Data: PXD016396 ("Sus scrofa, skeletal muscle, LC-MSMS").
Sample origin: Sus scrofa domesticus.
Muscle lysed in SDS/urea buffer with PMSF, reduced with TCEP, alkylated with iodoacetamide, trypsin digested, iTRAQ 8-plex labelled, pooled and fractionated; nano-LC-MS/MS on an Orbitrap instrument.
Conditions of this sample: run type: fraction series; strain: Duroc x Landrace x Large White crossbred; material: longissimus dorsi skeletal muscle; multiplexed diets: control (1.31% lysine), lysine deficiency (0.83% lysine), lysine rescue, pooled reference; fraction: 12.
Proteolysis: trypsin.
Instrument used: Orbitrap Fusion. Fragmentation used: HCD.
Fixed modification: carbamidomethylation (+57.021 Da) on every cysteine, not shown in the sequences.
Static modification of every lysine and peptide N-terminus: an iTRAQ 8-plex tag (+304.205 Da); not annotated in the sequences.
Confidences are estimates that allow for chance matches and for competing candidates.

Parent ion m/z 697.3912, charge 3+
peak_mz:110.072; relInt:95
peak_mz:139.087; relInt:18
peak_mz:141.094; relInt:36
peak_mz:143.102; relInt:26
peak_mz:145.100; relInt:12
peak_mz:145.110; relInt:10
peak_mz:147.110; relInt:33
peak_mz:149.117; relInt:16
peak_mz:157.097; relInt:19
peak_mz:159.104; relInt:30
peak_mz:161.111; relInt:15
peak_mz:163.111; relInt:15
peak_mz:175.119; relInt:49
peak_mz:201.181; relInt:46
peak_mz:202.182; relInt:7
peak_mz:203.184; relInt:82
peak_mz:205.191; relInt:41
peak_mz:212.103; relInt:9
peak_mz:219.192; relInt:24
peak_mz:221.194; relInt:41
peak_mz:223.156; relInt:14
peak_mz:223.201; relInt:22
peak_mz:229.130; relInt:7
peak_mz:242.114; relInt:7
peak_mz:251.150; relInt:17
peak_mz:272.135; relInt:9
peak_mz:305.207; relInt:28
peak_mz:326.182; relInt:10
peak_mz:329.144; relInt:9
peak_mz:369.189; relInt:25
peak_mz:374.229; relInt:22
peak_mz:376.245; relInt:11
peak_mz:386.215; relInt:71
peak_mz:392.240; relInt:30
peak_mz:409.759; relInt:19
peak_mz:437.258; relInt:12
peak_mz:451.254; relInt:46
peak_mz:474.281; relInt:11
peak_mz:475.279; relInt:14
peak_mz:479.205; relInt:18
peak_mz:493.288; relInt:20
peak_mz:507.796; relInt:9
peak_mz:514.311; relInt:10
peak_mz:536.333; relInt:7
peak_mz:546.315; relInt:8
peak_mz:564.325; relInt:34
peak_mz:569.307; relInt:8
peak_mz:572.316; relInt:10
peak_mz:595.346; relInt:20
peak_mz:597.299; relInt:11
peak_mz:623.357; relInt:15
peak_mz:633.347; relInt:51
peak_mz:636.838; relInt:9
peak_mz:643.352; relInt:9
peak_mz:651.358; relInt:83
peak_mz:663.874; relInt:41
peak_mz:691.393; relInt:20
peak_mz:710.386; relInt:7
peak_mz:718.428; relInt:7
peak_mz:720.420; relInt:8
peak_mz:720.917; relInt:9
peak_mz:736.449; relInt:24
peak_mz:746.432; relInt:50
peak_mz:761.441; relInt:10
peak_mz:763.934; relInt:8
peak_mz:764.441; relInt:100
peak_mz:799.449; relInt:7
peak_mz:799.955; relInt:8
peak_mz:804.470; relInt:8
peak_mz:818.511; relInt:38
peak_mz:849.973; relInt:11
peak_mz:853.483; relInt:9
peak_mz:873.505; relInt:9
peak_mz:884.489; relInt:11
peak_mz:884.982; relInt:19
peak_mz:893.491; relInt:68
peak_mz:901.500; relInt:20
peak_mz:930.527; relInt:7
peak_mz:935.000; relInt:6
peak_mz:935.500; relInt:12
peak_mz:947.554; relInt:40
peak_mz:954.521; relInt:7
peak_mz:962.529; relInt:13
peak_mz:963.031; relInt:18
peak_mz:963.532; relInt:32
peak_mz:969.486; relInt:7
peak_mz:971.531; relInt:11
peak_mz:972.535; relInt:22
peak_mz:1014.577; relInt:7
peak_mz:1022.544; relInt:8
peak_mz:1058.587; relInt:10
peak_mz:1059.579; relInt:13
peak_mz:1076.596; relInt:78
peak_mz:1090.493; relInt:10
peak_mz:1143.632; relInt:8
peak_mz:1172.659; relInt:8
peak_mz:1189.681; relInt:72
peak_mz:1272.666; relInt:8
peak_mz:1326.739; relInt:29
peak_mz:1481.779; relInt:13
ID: STASLHLEEKPNR (confidence 99%)
Molecular formula: C76[13C]14H152N26[15N]2O28; Theoretical neutral mass: 2089.1741 Da; Share of listed intensity explained: 57%; Bond coverage: 11 of 12; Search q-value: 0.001; Measured neutral mass: 2089.152 Da; Order not shown by the fragments: P11-N12
Assignments: Imm-H (110.072), y1 (175.119), int PN (212.103), int LH-CO (223.156), int LH (251.150), y2-NH3 (272.135), y3-NH3 (369.189), y3 (386.215), b1 (392.240), y4 2+ (409.759), b6 2+ (451.254), y5 2+ (474.281), b2-H2O (475.279), b2 (493.288), b7 2+ (507.796), a3 (536.333), b3-H2O (546.315), b3 (564.325), b8 2+ (572.316), y7 2+ (595.346), b4-H2O (633.347), b9 2+ (636.838), b4 (651.358), y8 2+ (663.874), precursor-H2O 3+ (691.393), y9 2+ (720.420), y9 2+ iso1 (720.917), a5 (736.449), b5-H2O (746.432), y10 2+ (763.934), b5 (764.441), y11 2+ (799.449), y11 2+ iso1 (799.955), int LEEK (804.470), y4 (818.511), y12 2+ (849.973), a6 (873.505), b6 (901.500), y5-NH3 (930.527), y5 (947.554), b7 (1014.577), y6-H2O (1058.587), y6-NH3 (1059.579), y6 (1076.596), b8 (1143.632), y7-NH3 (1172.659), y7 (1189.681), b9 (1272.666), y8 (1326.739)